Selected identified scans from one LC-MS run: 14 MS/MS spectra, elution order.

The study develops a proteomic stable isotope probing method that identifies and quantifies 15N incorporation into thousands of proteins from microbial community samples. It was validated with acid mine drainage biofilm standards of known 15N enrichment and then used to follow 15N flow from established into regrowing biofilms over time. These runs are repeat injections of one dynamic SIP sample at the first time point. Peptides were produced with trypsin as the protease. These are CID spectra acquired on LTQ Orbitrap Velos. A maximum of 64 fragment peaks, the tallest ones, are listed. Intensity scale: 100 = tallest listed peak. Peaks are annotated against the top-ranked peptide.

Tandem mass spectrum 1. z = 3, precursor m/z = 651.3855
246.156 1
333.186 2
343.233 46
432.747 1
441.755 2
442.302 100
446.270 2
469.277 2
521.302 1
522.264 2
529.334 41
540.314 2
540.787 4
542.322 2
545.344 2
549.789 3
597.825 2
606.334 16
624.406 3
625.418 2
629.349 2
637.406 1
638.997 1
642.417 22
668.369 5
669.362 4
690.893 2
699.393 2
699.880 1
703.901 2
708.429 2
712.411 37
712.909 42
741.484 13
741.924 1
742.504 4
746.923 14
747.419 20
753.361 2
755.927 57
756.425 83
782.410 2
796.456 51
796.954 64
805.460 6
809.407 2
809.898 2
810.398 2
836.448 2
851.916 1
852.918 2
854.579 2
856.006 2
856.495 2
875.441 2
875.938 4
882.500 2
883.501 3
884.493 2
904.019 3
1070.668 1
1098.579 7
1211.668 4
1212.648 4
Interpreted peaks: y3 343.233; y4 442.302; y5 529.334; y6 642.417; y7 741.484; y8 854.579; y16²⁺ 856.006; b4 469.277; b5 540.314; b6 668.369; b8 882.500; b10 1098.579; b11 1211.668; y6-H2O 624.406
Ranked matches:
1) LQNLAQTLSELVLSVPVK, probability 0.99
Intensity explained: 34%
Observed mass: 1951.135 Da

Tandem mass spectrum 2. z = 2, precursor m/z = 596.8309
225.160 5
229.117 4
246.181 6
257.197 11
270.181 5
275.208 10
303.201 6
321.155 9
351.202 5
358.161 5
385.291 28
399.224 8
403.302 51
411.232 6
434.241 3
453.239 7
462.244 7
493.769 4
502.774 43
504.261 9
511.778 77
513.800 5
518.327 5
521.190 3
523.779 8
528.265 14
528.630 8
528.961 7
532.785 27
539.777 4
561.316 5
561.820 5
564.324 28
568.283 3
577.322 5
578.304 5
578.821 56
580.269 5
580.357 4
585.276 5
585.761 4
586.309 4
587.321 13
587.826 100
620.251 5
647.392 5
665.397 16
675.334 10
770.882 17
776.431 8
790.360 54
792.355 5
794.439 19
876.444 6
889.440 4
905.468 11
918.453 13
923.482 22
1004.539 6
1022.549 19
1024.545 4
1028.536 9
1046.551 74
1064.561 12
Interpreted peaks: y2 275.208; y3 403.302; y4 518.327; y5 665.397; y6 794.439; y7 923.482; y7²⁺ 462.244; y8 1022.549; y8²⁺ 511.778; y9²⁺ 561.316; b3 270.181; b4 399.224; b5 528.265; b6 675.334; b7 790.360; b8 918.453; b9 1046.551; b9²⁺ 523.779; y2-H2O 257.197; y3-H2O 385.291; y5-H2O 647.392; y6-H2O 776.431; y7-H2O 905.468; y7-H2O²⁺ 453.239; y8-H2O 1004.539; y8-H2O²⁺ 502.774; b9-H2O 1028.536; precursor-H2O²⁺ 587.826; VE internal 229.117; VEE internal 358.161; EEFD internal 521.190; y9²⁺+i 561.820
Ranked matches:
1) AVVEEFDKKK, probability 0.99
Intensity explained: 70%
Observed mass: 1191.647 Da

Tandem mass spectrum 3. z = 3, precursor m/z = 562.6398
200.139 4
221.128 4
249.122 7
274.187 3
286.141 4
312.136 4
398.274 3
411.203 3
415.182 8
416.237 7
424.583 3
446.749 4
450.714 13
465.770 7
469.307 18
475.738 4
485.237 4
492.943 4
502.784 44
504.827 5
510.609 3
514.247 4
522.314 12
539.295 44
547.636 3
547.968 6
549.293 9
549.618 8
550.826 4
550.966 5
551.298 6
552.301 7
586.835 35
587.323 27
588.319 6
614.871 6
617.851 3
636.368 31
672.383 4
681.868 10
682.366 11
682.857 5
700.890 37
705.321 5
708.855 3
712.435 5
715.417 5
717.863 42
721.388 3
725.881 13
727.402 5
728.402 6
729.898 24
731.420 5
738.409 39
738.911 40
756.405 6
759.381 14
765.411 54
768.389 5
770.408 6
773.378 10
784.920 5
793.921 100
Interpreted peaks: y7²⁺ 416.237; y8²⁺ 465.770; y9²⁺ 522.314; y10²⁺ 586.835; y11²⁺ 636.368; y12²⁺ 700.890; y13²⁺ 765.411; y13³⁺ 510.609; y14²⁺ 793.921; b3 286.141; b4 415.182; b5 514.247; b14²⁺ 770.408; y13-H2O²⁺ 756.405; y14-H2O²⁺ 784.920
Ranked matches:
1) VGEEVEIVGIRETQK, probability 0.99
Intensity explained: 38%
Observed mass: 1684.898 Da

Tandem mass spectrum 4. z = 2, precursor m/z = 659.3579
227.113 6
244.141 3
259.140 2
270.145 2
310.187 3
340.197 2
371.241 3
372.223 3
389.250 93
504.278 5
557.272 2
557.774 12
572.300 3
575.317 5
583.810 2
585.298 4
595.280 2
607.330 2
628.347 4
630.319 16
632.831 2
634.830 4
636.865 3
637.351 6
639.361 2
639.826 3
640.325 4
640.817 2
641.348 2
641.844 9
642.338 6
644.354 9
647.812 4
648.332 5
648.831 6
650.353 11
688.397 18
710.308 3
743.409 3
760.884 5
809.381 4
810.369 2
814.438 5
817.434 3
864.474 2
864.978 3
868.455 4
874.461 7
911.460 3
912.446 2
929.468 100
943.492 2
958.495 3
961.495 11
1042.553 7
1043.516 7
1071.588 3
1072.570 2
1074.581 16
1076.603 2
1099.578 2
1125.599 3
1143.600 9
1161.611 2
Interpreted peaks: y3 389.250; y4 504.278; y5 575.317; y6 688.397; y7 817.434; y8 874.461; y9 961.495; y10 1074.581; b2 244.141; b6 630.319; b7 743.409; b8 814.438; b9 929.468; b10 1042.553; b11 1143.600; b11²⁺ 572.300; y2-NH3 259.140; y3-H2O 371.241; y3-NH3 372.223; y9-H2O 943.492; y11-NH3²⁺ 607.330; b2-NH3 227.113; b3-NH3 340.197; b9-H2O 911.460; b9-NH3 912.446; b11-H2O 1125.599; precursor-H2O²⁺ 650.353
Ranked matches:
1) SRLSGELADLTR, probability 0.99
Intensity explained: 71%
Observed mass: 1316.701 Da

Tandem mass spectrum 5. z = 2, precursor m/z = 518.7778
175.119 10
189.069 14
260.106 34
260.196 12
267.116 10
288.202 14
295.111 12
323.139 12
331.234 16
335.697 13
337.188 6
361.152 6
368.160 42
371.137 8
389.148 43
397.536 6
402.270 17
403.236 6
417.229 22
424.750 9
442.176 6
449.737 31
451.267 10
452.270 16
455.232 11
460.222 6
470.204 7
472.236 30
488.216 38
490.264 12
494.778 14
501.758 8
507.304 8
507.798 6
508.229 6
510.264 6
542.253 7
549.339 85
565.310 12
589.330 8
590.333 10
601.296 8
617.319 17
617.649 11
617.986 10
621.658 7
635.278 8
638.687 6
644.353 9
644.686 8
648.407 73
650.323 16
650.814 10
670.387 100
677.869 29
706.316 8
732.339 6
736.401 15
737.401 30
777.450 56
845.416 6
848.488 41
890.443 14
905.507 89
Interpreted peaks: y2 260.196; y3 331.234; y4 402.270; y5 549.339; y6 648.407; y7 777.450; y8 848.488; y8²⁺ 424.750; y9 905.507; b2 189.069; b3 260.106; b4 389.148; b5 488.216; b7 706.316; b9 890.443; b4-H2O 371.137; b5-H2O 470.204; a4 361.152; a5 460.222; precursor-NH3²⁺ 510.264; FAAL internal 403.236
Ranked matches:
1) MGAEVFAALK, probability 0.99
Intensity explained: 48%
Observed mass: 1035.541 Da

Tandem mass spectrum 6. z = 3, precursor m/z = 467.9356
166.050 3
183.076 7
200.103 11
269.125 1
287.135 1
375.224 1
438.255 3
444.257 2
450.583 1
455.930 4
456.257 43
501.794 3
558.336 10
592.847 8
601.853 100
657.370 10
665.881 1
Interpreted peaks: y3 375.224; y9²⁺ 501.794; y10²⁺ 558.336; y11²⁺ 601.853; y12²⁺ 665.881; y12³⁺ 444.257; b2 200.103; b3 287.135; y11-H2O²⁺ 592.847; y12-NH3²⁺ 657.370; b2-NH3 183.076; b3-H2O 269.125
Ranked matches:
1) AQSLSALLKDVEK, probability 0.90
Intensity explained: 74%
Observed mass: 1400.785 Da

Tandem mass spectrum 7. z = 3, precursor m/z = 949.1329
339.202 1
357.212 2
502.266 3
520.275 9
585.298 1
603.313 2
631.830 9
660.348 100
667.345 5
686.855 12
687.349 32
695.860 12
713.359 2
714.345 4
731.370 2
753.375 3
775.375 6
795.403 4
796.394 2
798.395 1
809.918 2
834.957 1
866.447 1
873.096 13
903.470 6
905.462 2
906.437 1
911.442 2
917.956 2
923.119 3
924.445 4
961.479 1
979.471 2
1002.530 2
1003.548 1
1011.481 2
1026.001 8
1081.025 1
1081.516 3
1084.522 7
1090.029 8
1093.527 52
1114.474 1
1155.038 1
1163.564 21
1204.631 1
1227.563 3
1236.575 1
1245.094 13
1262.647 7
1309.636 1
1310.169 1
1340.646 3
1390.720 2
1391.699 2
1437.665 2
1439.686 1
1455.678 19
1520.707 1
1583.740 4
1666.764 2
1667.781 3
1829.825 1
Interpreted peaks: y6 660.348; y7 775.375; y8 903.470; y9 1002.530; y11 1262.647; y11²⁺ 631.830; y12 1390.720; y12²⁺ 695.860; y13²⁺ 753.375; y14²⁺ 809.918; y16²⁺ 917.956; y17²⁺ 961.479; y18²⁺ 1026.001; y19²⁺ 1090.029; y20²⁺ 1163.564; y21²⁺ 1245.094; y22³⁺ 873.096; y23³⁺ 911.442; b3 357.212; b4 520.275; b5 667.345; b6 795.403; b7 924.445; b8 1011.481; b9 1114.474; b10 1227.563; b11 1340.646; b12 1455.678; b13 1583.740; b18²⁺ 1093.527; y12-H2O²⁺ 686.855; y12-NH3²⁺ 687.349; y19-H2O²⁺ 1081.025; y19-NH3²⁺ 1081.516; y20-NH3²⁺ 1155.038; y21-NH3²⁺ 1236.575; b3-H2O 339.202; b4-H2O 502.266; b7-H2O 906.437; b12-H2O 1437.665; b18-H2O²⁺ 1084.522; PYVKD internal 603.313
Ranked matches:
1) LDKYFQESCLLDQPYVKDPGMTVR, probability 0.99
Intensity explained: 91%
Observed mass: 2844.377 Da

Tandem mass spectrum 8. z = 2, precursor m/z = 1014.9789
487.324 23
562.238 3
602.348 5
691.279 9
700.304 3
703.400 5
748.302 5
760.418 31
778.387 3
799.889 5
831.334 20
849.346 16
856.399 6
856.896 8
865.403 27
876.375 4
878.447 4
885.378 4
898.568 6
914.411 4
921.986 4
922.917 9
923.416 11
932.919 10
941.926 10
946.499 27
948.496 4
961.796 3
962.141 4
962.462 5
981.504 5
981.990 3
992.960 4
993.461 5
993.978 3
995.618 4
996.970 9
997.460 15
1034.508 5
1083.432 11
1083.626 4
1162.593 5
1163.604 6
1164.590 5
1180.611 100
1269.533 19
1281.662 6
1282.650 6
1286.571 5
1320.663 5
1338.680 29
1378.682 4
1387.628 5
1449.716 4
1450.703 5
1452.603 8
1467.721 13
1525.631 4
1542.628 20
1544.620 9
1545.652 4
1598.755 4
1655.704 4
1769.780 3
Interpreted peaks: y4 487.324; y5 602.348; y6 703.400; y7 760.418; y8 946.499; y10 1180.611; y11 1281.662; y12 1338.680; y13 1467.721; y14 1598.755; y14²⁺ 799.889; y15²⁺ 865.403; y16²⁺ 922.917; b5 562.238; b6 691.279; b7 748.302; b8 849.346; b11 1269.533; b14 1542.628; b15 1655.704; b16 1769.780; b16²⁺ 885.378; b17²⁺ 941.926; y10-H2O 1162.593; y10-NH3 1163.604; y12-H2O 1320.663; y13-H2O 1449.716; y13-NH3 1450.703; y15-H2O²⁺ 856.399; y15-NH3²⁺ 856.896; y16-NH3²⁺ 914.411; b8-H2O 831.334; b16-H2O²⁺ 876.375; b17-H2O²⁺ 932.919; y16²⁺+i 923.416
Ranked matches:
1) ALDMMEGTPHWGTDLNIK, probability 0.99
Intensity explained: 75%
Observed mass: 2027.943 Da

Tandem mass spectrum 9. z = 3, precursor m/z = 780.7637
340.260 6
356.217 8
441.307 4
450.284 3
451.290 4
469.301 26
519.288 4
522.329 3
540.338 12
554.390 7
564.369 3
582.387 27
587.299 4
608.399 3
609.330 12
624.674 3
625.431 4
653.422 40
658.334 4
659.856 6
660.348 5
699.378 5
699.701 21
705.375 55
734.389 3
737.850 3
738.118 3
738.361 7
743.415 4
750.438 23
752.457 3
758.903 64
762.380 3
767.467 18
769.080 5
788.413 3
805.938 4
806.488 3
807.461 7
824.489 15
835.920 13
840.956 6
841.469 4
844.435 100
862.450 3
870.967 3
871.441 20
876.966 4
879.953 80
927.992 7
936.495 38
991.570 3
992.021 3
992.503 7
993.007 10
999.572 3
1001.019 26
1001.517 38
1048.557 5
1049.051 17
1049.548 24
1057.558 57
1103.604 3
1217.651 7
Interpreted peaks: y3 450.284; y10 1217.651; y10²⁺ 609.330; y11²⁺ 659.856; y13²⁺ 758.903; y15²⁺ 844.435; y16²⁺ 879.953; y17²⁺ 936.495; y18²⁺ 1001.019; y19²⁺ 1057.558; y19³⁺ 705.375; b3 340.260; b4 469.301; b5 582.387; b6 653.422; b7 767.467; b8 824.489; y15-NH3²⁺ 835.920; y16-NH3²⁺ 871.441; y17-NH3²⁺ 927.992; y18-H2O²⁺ 992.021; y18-NH3²⁺ 992.503; y19-H2O²⁺ 1048.557; y19-NH3²⁺ 1049.051; b4-H2O 451.290; b5-H2O 564.369; b7-NH3 750.438; b8-NH3 807.461; a4 441.307; a5 554.390; a6 625.431; ILE internal 356.217; y18-NH3²⁺+i 993.007; y18²⁺+i 1001.517; y19-NH3²⁺+i 1049.548
Ranked matches:
1) IILELANGPTTPEADEILFKR, probability 0.99
Intensity explained: 86%
Observed mass: 2339.269 Da

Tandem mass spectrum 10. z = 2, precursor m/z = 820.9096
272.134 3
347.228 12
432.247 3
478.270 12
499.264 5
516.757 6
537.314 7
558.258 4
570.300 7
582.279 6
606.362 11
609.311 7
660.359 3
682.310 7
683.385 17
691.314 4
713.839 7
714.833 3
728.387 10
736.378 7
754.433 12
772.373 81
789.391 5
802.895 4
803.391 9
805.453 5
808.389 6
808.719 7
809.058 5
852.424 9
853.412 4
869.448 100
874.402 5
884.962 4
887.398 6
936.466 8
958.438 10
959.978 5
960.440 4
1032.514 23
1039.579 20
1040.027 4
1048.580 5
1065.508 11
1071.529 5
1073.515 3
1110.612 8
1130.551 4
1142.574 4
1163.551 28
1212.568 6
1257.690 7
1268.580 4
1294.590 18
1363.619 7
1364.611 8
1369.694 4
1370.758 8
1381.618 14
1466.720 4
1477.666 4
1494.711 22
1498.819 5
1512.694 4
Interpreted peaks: y3 347.228; y4 478.270; y5 609.311; y6 772.373; y7 887.398; y8 958.438; y9 1071.529; y10 1142.574; y12 1369.694; b2 272.134; b4 499.264; b5 570.300; b6 683.385; b8 869.448; b9 1032.514; b9²⁺ 516.757; b10 1163.551; b10²⁺ 582.279; b11 1294.590; b12 1381.618; b12²⁺ 691.314; b13 1494.711; y13-H2O 1466.720; b8-NH3 852.424; b12-H2O 1363.619; b12-NH3 1364.611; b12-H2O²⁺ 682.310; b13-NH3 1477.666
Ranked matches:
1) RDLNALADYMMSLK, probability 0.99
Intensity explained: 66%
Observed mass: 1639.805 Da

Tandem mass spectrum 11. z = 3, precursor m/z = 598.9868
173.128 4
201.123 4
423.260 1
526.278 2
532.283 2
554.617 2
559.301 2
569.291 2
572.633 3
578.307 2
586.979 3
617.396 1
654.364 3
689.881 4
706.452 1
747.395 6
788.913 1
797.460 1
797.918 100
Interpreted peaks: y6 617.396; y12²⁺ 654.364; y13²⁺ 689.881; y14²⁺ 747.395; y15²⁺ 797.918; y15³⁺ 532.283; b2 201.123; y15-H2O²⁺ 788.913; a2 173.128
Ranked matches:
1) TVTDADVDTFIAALSKK, probability 0.90
Intensity explained: 86%
Observed mass: 1793.939 Da

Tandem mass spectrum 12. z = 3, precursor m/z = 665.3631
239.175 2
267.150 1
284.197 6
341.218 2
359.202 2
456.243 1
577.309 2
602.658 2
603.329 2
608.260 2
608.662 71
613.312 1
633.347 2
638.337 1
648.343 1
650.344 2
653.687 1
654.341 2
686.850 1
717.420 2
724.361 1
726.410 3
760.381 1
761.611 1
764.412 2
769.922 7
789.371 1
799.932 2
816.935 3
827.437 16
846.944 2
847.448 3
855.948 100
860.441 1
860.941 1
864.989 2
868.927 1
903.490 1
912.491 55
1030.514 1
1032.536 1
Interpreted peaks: y6 726.410; y14²⁺ 769.922; y15²⁺ 827.437; y16²⁺ 855.948; y17²⁺ 912.491; y17³⁺ 608.662; b3 284.197; b4 341.218; b5 456.243; y16-H2O²⁺ 846.944; y17-H2O²⁺ 903.490; y16-H2O²⁺+i 847.448
Ranked matches:
1) GLIGDSPVSISELESHILK, probability 0.90
Intensity explained: 85%
Observed mass: 1993.067 Da

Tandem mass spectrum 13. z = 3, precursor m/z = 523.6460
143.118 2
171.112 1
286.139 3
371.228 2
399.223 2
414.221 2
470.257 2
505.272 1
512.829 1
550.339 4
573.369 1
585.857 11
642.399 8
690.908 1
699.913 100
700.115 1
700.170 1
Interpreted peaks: y10²⁺ 550.339; y11²⁺ 585.857; y12²⁺ 642.399; y13²⁺ 699.913; b2 171.112; b3 286.139; b4 399.223; b5 470.257; y6-H2O²⁺ 371.228; y13-H2O²⁺ 690.908; a2 143.118
Ranked matches:
1) GIDLAVAAVIEELKK, probability 0.90
Intensity explained: 95%
Observed mass: 1567.916 Da

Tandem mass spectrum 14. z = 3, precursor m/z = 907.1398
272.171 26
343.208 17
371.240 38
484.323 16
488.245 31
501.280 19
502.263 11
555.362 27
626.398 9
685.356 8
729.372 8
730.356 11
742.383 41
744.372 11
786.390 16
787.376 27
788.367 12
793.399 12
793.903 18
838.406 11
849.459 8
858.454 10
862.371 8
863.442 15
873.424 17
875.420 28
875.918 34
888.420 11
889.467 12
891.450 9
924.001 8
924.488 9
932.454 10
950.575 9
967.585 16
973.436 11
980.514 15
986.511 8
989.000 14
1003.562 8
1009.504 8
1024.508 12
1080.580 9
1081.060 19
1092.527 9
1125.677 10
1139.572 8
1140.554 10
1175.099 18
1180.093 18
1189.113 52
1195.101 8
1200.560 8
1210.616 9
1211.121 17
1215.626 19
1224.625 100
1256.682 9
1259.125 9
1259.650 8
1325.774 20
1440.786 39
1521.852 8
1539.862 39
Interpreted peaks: y2 272.171; y3 343.208; y6 685.356; y7 742.383; y8 873.424; y9 986.511; y21²⁺ 1210.616; b16²⁺ 924.001; b20²⁺ 1139.572; b21²⁺ 1189.113; b22²⁺ 1224.625; b15-H2O²⁺ 858.454; b17-H2O²⁺ 980.514; b21-H2O²⁺ 1180.093; b22-H2O²⁺ 1215.626; y21²⁺+i 1211.121
Ranked matches:
1) VSIPDYLEADRIFTILMGDQVAPR, probability 0.90
Intensity explained: 34%
Observed mass: 2718.398 Da